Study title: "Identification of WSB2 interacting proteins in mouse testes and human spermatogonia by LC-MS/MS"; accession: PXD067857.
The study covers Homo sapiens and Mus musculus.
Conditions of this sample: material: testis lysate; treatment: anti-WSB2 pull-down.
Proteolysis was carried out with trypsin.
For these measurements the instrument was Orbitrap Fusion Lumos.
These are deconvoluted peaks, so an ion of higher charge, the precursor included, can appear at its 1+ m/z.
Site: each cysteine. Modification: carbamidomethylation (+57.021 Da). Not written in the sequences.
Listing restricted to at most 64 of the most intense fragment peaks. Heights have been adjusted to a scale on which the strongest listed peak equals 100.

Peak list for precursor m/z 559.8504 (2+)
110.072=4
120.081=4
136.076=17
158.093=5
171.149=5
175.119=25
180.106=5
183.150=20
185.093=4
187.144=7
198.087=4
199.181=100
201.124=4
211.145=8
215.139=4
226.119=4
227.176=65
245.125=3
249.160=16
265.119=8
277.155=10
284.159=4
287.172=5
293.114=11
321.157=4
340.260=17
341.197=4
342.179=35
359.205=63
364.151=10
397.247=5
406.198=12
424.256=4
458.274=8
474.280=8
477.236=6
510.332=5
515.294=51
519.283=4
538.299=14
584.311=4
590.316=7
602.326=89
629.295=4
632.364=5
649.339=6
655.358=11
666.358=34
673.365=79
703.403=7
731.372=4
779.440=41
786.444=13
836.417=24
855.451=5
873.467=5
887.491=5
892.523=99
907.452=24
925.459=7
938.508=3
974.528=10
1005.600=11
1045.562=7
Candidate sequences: {"IILLQSIYR": "very strong, 99%"}
Modifications: none
Chemical formula: C53H91N13O13
Precursor error: +0.3 ppm
Matched intensity: 38%
Bond coverage: 5 of 8
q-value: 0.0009
From protein: Unconventional myosin-IXa (Myo9a, Q8C170)
Location: 1143-1151
Stretches of unproven order: S6-Y8
Peaks accounted for:
Y immonium	136.076
y1-NH3	158.093
y1	175.119
a2	199.181
b2	227.176
y2-NH3	321.157
b3	340.260
y4	538.299
y5	666.358
y6	779.440
y7	892.523